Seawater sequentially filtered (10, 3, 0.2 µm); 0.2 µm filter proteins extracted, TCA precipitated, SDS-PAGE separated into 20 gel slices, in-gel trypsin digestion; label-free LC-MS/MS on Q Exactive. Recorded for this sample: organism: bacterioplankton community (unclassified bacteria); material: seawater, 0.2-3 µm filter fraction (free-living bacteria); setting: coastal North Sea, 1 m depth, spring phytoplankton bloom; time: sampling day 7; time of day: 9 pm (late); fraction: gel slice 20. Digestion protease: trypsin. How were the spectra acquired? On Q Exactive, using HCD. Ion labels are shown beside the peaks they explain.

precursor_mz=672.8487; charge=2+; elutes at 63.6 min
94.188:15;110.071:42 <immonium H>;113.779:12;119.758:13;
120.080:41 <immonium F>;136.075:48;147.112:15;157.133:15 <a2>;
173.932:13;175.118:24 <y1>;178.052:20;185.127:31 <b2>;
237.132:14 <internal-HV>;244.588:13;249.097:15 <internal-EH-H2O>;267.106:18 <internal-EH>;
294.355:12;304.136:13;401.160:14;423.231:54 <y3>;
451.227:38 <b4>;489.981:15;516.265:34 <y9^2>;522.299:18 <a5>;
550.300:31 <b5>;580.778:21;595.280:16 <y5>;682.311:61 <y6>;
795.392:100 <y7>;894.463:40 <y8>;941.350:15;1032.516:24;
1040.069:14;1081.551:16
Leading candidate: IAEHVLSGDFTR (prob. 99%)
Modifications: none | Chemical formula: C59H93N17O19 | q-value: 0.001 | Observed mass: 1343.683 Da | Residues the ladder does not order: I1-A2, G8-D9, F10-T11